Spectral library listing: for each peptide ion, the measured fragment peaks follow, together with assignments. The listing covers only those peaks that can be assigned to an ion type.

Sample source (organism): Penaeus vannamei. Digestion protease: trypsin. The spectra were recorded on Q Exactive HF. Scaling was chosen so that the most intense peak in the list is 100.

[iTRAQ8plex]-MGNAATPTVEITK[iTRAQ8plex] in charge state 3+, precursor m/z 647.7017
171.112 / 15 [internal TP-CO]
181.097 / 37 [internal TP-H2O]
199.108 / 26 [internal TP]
215.139 / 12 [internal IT]
229.119 / 12 [internal VE]
280.164 / 16 [internal PTV-H2O]
298.174 / 9 [internal PTV]
305.209 / 33 [cleaved tag]
427.219 / 29 [internal PTVE]
436.251 / 17 [b1]
451.314 / 100 [y1]
493.271 / 9 [b2]
546.330 / 10 [y7²⁺]
552.364 / 97 [y2]
607.316 / 33 [b3]
650.353 / 8 [a4]
665.449 / 45 [y3]
678.353 / 43 [b4]
749.389 / 53 [b5]
794.491 / 35 [y4]
832.429 / 29 [b6-H2O]
850.438 / 70 [b6]
893.564 / 11 [y5]
1030.534 / 19 [b8-H2O]
1048.538 / 10 [b8]
1091.656 / 14 [y7]
1276.653 / 8 [b10]
Confidence in the match: 0.99

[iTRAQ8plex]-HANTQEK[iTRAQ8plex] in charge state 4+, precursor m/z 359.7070
101.071 / 5 [immonium Q]
102.055 / 15 [immonium E]
110.071 / 100 [immonium H]
221.638 / 30 [b1²⁺]
257.156 / 12 [b2²⁺]
305.209 / 12 [cleaved tag]
314.178 / 30 [b3²⁺]
355.697 / 29 [b4-H2O²⁺]
364.702 / 17 [b4²⁺]
414.273 / 7 [a1]
442.269 / 22 [b1]
451.315 / 47 [y1]
513.305 / 7 [b2]
580.360 / 6 [y2]
627.352 / 5 [b3]
Confidence in the match: 0.99

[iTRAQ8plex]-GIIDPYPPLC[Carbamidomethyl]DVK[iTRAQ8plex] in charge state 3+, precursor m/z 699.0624
136.076 / 36 [immonium Y]
183.150 / 15 [internal PL-CO]
211.144 / 11 [internal PL]
229.117 / 11 [internal ID]
308.197 / 8 [internal PPL]
362.231 / 20 [b1]
447.320 / 13 [a2]
451.314 / 50 [y1]
475.316 / 31 [b2]
518.293 / 16 [y6²⁺]
550.384 / 18 [y2]
566.819 / 100 [y7²⁺]
583.251 / 10 [internal PPLC[Carbamidomethyl]D]
588.400 / 16 [b3]
665.417 / 9 [y3]
703.427 / 74 [b4]
800.483 / 10 [b5]
825.440 / 14 [y4]
935.553 / 13 [a6]
963.543 / 31 [b6]
1035.572 / 16 [y6]
1132.632 / 9 [y7]
Confidence in the match: 0.99

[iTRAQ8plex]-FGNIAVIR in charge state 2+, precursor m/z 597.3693
175.119 / 54 [y1]
271.177 / 8 [y2-NH3]
288.202 / 9 [y2]
424.285 / 8 [a1]
452.273 / 27 [b1]
458.307 / 8 [y4]
623.341 / 13 [b3]
736.430 / 16 [b4]
742.455 / 27 [y7]
807.461 / 17 [b5]
889.525 / 100 [b6-NH3]
906.527 / 13 [b6]
Confidence in the match: 0.99

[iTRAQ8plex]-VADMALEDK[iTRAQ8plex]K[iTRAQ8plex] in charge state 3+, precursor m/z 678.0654
104.053 / 18 [immonium M]
305.210 / 71 [cleaved tag]
376.285 / 18 [a1]
404.279 / 100 [b1]
442.311 / 49 [y2²⁺]
451.315 / 93 [y1]
475.318 / 18 [b2]
590.343 / 75 [b3]
721.386 / 25 [b4]
721.923 / 23 [y7²⁺]
792.428 / 36 [b5]
814.957 / 25 [y9²⁺]
1149.585 / 19 [b8]
Confidence in the match: 0.99